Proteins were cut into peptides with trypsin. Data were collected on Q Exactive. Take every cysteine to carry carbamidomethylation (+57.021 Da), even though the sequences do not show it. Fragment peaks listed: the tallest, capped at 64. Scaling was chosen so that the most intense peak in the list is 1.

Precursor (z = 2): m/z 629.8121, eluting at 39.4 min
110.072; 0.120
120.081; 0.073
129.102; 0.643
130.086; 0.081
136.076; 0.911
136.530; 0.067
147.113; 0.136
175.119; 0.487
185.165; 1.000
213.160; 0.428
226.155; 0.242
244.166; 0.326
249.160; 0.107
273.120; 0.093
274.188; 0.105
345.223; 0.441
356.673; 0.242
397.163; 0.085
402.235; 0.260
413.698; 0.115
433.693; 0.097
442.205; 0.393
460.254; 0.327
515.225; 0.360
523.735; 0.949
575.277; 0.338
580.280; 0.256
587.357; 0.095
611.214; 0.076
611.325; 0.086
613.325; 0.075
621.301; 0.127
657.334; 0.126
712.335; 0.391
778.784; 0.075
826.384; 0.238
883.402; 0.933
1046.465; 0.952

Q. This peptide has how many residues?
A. It contains 11 residues.

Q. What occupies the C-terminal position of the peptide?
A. Arginine (R).

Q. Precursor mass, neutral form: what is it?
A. Taking the proton mass 1.00728 off the m/z and then multiplying by 2 gives 1257.610 Da.

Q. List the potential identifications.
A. VLYGNHDDAVR
Match confidence: 99%

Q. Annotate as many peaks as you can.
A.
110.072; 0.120 [imm(H)]
120.081; 0.073 [none]
129.102; 0.643 [none]
130.086; 0.081 [none]
136.076; 0.911 [imm(Y)]
136.530; 0.067 [none]
147.113; 0.136 [none]
175.119; 0.487 [y1]
185.165; 1.000 [a2]
213.160; 0.428 [b2]
226.155; 0.242 [none]
244.166; 0.326 [none]
249.160; 0.107 [none]
273.120; 0.093 [none]
274.188; 0.105 [y2]
345.223; 0.441 [y3]
356.673; 0.242 [y6 2+]
397.163; 0.085 [none]
402.235; 0.260 [none]
413.698; 0.115 [y7 2+]
433.693; 0.097 [y8-NH3 2+]
442.205; 0.393 [y8 2+]
460.254; 0.327 [y4]
515.225; 0.360 [y9-NH3 2+]
523.735; 0.949 [y9 2+]
575.277; 0.338 [y5]
580.280; 0.256 [y10 2+]
587.357; 0.095 [none]
611.214; 0.076 [none]
611.325; 0.086 [none]
613.325; 0.075 [none]
621.301; 0.127 [precursor-NH3 2+]
657.334; 0.126 [none]
712.335; 0.391 [y6]
778.784; 0.075 [none]
826.384; 0.238 [y7]
883.402; 0.933 [y8]
1046.465; 0.952 [y9]

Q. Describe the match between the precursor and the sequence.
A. Calculated m/z 629.8124 implies an error of -0.4 ppm.

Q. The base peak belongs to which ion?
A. Peak m/z 185.165 -> a2: the first 2 residues (VL), charge 1+, minus CO.

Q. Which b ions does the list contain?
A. b2.